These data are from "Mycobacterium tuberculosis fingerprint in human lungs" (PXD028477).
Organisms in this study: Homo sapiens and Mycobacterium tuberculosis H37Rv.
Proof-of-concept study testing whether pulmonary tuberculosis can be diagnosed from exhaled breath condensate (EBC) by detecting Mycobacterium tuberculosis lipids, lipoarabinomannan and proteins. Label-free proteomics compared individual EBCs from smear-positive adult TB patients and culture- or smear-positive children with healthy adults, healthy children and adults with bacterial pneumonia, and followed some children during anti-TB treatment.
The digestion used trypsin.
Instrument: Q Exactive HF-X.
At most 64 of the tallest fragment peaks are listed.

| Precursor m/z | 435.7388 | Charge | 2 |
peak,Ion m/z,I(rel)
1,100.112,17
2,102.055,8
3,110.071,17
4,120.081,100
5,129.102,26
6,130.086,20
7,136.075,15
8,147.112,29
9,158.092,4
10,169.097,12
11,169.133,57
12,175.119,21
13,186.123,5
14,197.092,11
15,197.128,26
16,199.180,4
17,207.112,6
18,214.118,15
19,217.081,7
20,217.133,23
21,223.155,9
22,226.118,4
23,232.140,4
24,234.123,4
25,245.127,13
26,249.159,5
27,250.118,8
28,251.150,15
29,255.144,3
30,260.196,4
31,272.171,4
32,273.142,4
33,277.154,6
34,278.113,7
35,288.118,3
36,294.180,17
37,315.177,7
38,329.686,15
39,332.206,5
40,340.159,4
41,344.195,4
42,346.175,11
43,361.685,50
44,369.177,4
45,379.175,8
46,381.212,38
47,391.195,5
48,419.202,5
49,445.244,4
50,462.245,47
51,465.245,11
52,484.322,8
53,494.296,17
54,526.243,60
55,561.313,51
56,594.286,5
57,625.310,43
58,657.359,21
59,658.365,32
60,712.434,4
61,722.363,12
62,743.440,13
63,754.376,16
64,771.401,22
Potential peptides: {"VNYISFK": "confident"}
Monoisotopic mass: 869.4647 Da
Mass error: -1.9 ppm
Intensity explained: 35%
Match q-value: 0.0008
Protein match: Alpha-1-antiproteinase (SERPINA1, P34955)
Observed mass: 869.463 Da
Peptide ends: one end was not made by the enzyme
Residues the ladder does not order: none
Fragment annotation:
F immonium	120.081
y1-H2O	129.102
y1-NH3	130.086
Y immonium	136.075
y1	147.112
a2	186.123
b2-NH3	197.092
b2	214.118
y2-NH3	277.154
y2	294.180
y3	381.212
internal NYI	391.195
y4	494.296
y5	657.359
y6-NH3	754.376
y6	771.401